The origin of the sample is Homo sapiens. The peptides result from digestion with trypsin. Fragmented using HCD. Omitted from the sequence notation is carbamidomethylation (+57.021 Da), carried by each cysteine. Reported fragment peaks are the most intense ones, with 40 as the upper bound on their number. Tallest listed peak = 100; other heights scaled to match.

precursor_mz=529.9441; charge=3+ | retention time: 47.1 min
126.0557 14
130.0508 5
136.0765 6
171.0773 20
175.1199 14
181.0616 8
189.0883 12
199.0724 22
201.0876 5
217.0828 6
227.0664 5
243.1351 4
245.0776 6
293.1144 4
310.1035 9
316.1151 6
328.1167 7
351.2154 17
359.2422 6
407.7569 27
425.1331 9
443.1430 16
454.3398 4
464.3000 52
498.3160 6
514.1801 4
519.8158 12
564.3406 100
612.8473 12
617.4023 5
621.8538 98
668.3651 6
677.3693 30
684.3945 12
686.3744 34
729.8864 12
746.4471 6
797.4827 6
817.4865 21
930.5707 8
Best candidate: ESEDAELLWRLAR
Match confidence: very high
Elemental formula: C69H110N20O23
Error: +3.3 ppm
Protein's organism: Homo sapiens
Fragment assignments: y1 = 175.1199, y3 = 359.2422, y5^2 = 351.2154, y6^2 = 407.7569, y7^2 = 464.3000, y9^2 = 564.3406, y10^2 = 621.8538, y11^2 = 686.3744, y12^2 = 729.8864, b2 = 217.0828, y4-NH3 = 498.3160, y5-NH3 = 684.3945, y6-NH3 = 797.4827, y8-H2O^2 = 519.8158, y10-H2O^2 = 612.8473, y11-H2O^2 = 677.3693, b2-H2O = 199.0724, b3-H2O = 328.1167, b4-H2O = 443.1430, b5-H2O = 514.1801, a2 = 189.0883, int(AE) = 201.0876, int(ED-H2O) = 227.0664, int(EL) = 243.1351, int(ED) = 245.0776, int(EDA) = 316.1151